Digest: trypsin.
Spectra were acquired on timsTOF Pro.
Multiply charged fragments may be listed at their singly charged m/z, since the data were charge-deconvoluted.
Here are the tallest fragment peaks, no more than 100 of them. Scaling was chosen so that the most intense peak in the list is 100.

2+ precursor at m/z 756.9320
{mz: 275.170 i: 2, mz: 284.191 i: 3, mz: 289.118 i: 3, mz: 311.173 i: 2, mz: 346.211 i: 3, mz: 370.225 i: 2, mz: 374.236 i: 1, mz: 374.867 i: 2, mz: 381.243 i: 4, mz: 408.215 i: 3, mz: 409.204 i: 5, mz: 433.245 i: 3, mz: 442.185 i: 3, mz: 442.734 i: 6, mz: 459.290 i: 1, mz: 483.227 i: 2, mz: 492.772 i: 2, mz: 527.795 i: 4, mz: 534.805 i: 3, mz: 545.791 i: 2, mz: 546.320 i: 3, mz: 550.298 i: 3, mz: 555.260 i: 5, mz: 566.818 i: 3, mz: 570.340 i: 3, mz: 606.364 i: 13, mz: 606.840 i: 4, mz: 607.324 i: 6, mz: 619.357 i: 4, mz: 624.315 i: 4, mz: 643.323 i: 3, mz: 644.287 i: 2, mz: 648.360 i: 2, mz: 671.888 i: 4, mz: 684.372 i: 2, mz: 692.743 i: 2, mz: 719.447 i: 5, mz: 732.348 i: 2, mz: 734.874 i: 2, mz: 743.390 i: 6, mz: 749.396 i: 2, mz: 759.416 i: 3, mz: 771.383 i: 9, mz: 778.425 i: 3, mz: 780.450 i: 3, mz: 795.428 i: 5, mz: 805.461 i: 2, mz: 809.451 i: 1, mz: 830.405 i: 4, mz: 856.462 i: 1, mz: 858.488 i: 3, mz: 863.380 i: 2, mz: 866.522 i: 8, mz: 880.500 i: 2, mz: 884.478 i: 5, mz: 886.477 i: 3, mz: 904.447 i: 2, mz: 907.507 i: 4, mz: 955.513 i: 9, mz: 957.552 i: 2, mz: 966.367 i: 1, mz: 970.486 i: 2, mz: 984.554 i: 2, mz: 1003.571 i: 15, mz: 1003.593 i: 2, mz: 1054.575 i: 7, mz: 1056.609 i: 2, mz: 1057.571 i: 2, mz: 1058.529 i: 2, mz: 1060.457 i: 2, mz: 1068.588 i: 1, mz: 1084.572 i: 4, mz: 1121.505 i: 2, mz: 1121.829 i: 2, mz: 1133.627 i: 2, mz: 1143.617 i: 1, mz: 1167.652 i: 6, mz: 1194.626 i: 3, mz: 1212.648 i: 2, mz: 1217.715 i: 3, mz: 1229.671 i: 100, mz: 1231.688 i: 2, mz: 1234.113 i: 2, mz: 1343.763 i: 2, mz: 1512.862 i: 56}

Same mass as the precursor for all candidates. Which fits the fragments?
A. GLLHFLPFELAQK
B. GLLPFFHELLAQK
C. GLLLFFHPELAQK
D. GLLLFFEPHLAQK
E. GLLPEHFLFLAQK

Answer E: GLLPEHFLFLAQK.

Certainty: 99%
Interpreted peaks: 275.170 = y2+, 346.211 = y3+, 381.243 = b4+, 459.290 = y4+, 527.795 = b9++, 566.818 = y9++, 606.364 = y5+, 624.315 = internal-PEHFL, 671.888 = y11++, 719.447 = y6+, 771.383 = internal-PEHFLF, 866.522 = y7+, 907.507 = b8+, 1003.571 = y8+, 1054.575 = b9+, 1167.652 = b10+, 1212.648 = y10-NH3+, 1229.671 = y10+, 1512.862 = p+